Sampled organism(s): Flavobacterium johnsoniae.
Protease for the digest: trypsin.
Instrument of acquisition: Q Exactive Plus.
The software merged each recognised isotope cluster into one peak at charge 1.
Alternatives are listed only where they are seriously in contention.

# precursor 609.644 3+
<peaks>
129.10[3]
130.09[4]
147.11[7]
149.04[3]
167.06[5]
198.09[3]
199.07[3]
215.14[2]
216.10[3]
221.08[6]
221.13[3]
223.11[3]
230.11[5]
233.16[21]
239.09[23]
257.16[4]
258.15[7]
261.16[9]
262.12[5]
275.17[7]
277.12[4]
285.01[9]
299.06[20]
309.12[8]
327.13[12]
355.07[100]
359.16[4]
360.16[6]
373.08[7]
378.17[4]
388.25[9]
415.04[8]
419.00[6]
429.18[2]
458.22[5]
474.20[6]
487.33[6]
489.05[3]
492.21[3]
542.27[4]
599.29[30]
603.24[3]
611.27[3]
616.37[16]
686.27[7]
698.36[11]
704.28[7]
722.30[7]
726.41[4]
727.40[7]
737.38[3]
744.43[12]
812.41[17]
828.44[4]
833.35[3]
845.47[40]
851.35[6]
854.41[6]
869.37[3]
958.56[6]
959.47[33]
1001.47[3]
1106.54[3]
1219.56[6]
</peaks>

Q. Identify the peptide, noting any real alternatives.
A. ESQFETFITQEVIQK
Probability: 99%

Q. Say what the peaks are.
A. y1 (147.11) | y2 (275.17) | y3 (388.25) | y4 (487.33) | y5 (616.37) | y6 (744.43) | y7 (845.47) | y8 (958.56) | b4 (492.21) | b6 (722.30) | b7 (869.37) | y1-H2O (129.10) | y1-NH3 (130.09) | y2-H2O (257.16) | y2-NH3 (258.15) | y6-H2O (726.41) | y6-NH3 (727.40) | y7-NH3 (828.44) | b2-H2O (199.07) | b3-H2O (327.13) | b4-H2O (474.20) | b5-H2O (603.24) | b7-H2O (851.35) | internal TQE (359.16) | internal FET-H2O (360.16) | internal FET (378.17) | internal TQEV (458.22)

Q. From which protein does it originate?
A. S-formylglutathione hydrolase FrmB (SAMN05444388_10587, A0A1M5NPV1), residues 111 to 125.

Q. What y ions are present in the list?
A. y1, y2, y3, y4, y5, y6, y7 and y8.

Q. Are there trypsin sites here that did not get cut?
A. None present.